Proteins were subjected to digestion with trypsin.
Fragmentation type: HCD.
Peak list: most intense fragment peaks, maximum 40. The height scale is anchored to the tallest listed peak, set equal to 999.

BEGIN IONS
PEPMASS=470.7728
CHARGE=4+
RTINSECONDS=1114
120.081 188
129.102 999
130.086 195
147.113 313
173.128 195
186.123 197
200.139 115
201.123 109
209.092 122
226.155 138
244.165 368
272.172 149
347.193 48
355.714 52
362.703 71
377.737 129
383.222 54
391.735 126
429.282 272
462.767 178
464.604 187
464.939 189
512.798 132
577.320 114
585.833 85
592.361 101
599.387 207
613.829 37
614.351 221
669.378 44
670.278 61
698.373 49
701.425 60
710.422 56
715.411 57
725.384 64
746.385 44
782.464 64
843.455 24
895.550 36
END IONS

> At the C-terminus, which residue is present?
Lysine, written K.

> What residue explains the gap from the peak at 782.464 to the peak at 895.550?
The gap comes to 113.086. The residue that fits is leucine or isoleucine (L/I), residue mass 113.084.

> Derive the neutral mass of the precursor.
First m/z − 1.00728, then × 4: 1879.062 Da.

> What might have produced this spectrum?
RKQQQILEEQGLGKPK (high)

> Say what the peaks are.
y1-H2O at 129.102, y2 at 244.165, y1 at 147.113, y4 at 429.282, y6 at 599.387, y1-NH3 at 130.086, y2-H2O at 226.155, b8++ at 512.798, b6++ at 391.735, b9++ at 577.320, b6 at 782.464, y7-NH3 at 710.422, b6-NH3++ at 383.222, y7-NH3++ at 355.714, b5 at 669.378, b7 at 895.550

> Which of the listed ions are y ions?
y1, y2, y4 and y6.

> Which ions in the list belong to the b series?
b5, b6, b7, b8 and b9.

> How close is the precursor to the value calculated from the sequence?
Expected m/z 470.7733; deviation -1.0 ppm.

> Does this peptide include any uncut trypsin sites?
Yes: after R1 and K2 (2 in all).